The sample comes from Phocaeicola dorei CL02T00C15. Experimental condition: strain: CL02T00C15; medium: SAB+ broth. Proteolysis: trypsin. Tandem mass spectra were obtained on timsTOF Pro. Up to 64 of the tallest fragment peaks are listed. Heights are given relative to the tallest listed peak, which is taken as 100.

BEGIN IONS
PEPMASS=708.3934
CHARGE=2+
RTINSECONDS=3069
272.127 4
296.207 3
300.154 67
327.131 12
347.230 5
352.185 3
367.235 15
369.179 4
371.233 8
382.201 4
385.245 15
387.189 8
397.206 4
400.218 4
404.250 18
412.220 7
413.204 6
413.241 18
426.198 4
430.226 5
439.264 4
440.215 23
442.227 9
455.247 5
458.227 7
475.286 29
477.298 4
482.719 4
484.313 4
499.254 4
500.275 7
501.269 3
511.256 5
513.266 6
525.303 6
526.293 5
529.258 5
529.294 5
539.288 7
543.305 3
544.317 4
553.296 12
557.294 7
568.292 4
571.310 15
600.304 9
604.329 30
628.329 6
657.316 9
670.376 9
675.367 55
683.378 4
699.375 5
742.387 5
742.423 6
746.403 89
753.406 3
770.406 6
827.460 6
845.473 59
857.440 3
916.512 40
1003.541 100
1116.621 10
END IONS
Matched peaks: 347.230 y3 +LSK, 404.250 y4 +G, 475.286 y5 +A, 604.329 y6 +E, 675.367 y7 +A, 746.403 y8 +A, 845.473 y9 +V, 916.512 y10 +A, 1003.541 y11 +S, 1116.621 y12 +I, 300.154 b3 +ADL, 413.241 b4 +I, 500.275 b5 +S, 571.310 b6 +A, 670.376 b7 +V, 827.460 y9-18, 553.296 b6-18, 385.245 a4
Call: ADLISAVAAEAGLSK
Probability: 99%
Modifications: none | Molecular formula: C61H106N16O22 | Precursor error: +3.9 ppm | Matched intensity: 68% | Cleavages seen: 10 of 14 | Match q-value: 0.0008